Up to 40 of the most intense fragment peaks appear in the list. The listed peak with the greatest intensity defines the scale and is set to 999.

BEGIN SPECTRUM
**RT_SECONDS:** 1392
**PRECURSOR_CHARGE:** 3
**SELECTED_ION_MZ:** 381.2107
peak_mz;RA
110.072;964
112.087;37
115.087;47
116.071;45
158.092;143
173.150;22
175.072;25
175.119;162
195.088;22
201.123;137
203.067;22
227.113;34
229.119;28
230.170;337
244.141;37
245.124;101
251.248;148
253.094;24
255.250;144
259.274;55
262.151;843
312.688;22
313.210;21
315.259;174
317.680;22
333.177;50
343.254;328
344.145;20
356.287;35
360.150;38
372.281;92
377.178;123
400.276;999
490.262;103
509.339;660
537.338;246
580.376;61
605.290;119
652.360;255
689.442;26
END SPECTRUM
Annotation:
- y1, 175.119
- y2, 262.151
- y3, 377.178
- y4, 490.262
- y5, 605.290
- b1, 343.254
- b2, 400.276
- b3, 537.338
- b4, 652.360
- y1-NH3, 158.092
- y2-H2O, 244.141
- y2-NH3, 245.124
- y3-NH3, 360.150
- b4-H2O++, 317.680
- a1, 315.259
- a2, 372.281
- a3, 509.339
- internal DS-CO, 175.072
- internal GH, 195.088
- internal DI-CO, 201.123
- internal DS, 203.067
- internal DI, 229.119
- internal HD, 253.094
- internal DID, 344.145
- immonium H, 110.072
- immonium R-NH3, 112.087
- tag ion, 230.170
Peptide call: [+229.1629]-LGHDIDSR
Estimated probability: 99%
Also possible: none in contention
Theoretical neutral mass: 1140.6090 Da
Error: +1.1 ppm
Share of listed intensity explained: 90%
Cleavages seen: 7 of 7
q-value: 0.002
Species: Pisum sativum
Neutral mass: 1140.610 Da
Order not fixed by the main ion series: none

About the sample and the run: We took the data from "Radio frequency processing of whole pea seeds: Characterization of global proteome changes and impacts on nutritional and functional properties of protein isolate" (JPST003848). Sample: Lathyrus oleraceus subsp. oleraceus. The proteins had been digested by trypsin. Instrument: Q Exactive.